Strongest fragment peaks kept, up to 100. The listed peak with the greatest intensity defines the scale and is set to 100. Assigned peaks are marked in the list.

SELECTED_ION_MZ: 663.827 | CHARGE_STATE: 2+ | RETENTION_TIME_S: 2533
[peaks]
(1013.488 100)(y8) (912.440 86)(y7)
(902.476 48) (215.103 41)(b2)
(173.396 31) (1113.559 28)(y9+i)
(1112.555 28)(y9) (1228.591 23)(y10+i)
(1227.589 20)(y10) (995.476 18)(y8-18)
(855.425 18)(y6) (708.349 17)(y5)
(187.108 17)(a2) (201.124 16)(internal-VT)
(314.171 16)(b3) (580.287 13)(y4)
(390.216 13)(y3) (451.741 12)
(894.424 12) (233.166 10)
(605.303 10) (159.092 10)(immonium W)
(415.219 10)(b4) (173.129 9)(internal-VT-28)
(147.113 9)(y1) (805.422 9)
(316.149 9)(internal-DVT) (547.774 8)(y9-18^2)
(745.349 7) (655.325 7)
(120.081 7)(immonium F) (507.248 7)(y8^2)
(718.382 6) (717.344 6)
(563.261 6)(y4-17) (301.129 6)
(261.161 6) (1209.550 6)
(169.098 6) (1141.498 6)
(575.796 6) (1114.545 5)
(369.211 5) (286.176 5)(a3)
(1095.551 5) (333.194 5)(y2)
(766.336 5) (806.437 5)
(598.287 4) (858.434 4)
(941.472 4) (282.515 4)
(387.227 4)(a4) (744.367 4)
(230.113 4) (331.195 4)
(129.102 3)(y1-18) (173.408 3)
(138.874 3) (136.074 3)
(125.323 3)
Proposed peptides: {"VDVTGFQW[+3.9949]GWK": "90%"}
Cleavages seen: 10 of 10
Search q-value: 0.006
Source protein: Cytochrome c oxidase subunit 2 (ctaC1, A0A0D8FYN9)
Position in protein: 140-150
Neutral mass: 1325.639 Da

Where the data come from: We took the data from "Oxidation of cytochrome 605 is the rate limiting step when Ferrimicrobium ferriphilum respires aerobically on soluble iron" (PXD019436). The origin of the sample is Ferrimicrobium acidiphilum DSM 19497. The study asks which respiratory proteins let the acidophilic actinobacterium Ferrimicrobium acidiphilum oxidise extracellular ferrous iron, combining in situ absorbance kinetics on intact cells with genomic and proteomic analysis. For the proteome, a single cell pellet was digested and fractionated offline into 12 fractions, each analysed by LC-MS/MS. The digestion used trypsin. Tandem mass spectra were obtained on Orbitrap Fusion by means of HCD fragmentation.